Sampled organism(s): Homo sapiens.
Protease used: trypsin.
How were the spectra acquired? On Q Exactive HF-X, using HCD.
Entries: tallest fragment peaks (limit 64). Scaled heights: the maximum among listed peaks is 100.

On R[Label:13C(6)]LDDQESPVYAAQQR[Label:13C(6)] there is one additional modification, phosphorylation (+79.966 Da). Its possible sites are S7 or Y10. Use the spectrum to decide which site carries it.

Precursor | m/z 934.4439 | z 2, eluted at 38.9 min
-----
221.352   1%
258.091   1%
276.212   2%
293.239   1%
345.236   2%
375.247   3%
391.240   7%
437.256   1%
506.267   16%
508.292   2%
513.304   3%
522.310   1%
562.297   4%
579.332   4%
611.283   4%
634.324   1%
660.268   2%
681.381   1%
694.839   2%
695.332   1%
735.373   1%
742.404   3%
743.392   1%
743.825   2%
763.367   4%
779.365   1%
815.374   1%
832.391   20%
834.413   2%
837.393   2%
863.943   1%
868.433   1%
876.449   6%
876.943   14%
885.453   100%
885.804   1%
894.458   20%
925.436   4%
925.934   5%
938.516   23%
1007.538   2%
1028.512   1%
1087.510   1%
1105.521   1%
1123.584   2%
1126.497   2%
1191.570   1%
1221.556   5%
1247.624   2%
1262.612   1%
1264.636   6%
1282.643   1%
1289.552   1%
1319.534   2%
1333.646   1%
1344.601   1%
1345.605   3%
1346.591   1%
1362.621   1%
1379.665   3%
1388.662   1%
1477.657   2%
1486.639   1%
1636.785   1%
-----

The peptide is R[Label:13C(6)]LDDQES[Phospho]PVYAAQQR[Label:13C(6)]; the site is S7. When tested against y6 at 742.404, y8 at 938.516 and b9 at 1126.497, the placement at S7 holds and the placement at Y10 does not.

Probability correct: 0.99
Labelled peaks: b2 = 276.212; b3 = 391.240; y3 = 437.256; b4 = 506.267; y4 = 508.292; y5-NH3 = 562.297; y5 = 579.332; b5 = 634.324; a6 = 735.373; y6 = 742.404; b6 = 763.367; b7-H3PO4 = 832.391; parent-H3PO4^2+ = 885.453; parent-H2O^2+ = 925.436; parent-NH3^2+ = 925.934; y8 = 938.516; y9-H3PO4 = 1007.538; b9-H3PO4 = 1028.512; y9-H2O = 1087.510; y9 = 1105.521; b9 = 1126.497; b10-H3PO4 = 1191.570; b11-H3PO4 = 1262.612; y11-H3PO4 = 1264.636; b10 = 1289.552; b12-H3PO4 = 1333.646; y11-H2O = 1344.601; y11-NH3 = 1345.605; y11 = 1362.621; y12-H3PO4 = 1379.665; y12 = 1477.657